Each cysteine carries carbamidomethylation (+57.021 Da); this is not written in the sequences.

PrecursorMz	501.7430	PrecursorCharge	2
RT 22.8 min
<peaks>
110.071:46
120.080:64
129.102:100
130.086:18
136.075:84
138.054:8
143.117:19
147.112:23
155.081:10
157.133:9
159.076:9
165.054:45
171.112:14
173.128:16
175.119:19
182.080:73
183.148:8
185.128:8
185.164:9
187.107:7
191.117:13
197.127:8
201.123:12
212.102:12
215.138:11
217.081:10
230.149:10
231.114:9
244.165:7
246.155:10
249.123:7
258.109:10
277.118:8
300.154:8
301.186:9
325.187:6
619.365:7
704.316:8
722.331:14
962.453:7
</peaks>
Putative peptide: TKFESEVY
Match confidence: 50%
Observed mass: 1001.471 Da
Identified fragments: 120.08 [Imm-F], 136.08 [Imm-Y], 182.08 [y1], 230.15 [b2], 704.32 [b6-H2O], 722.33 [b6]

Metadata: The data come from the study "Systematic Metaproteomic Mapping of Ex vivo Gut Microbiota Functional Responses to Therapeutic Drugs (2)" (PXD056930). The sample: organism: human gut metagenome; material: feces (ex vivo cultured gut microbiota). The peptides result from digestion with trypsin. The fragmentation method was HCD, and the measurements were made on Orbitrap Exploris 480.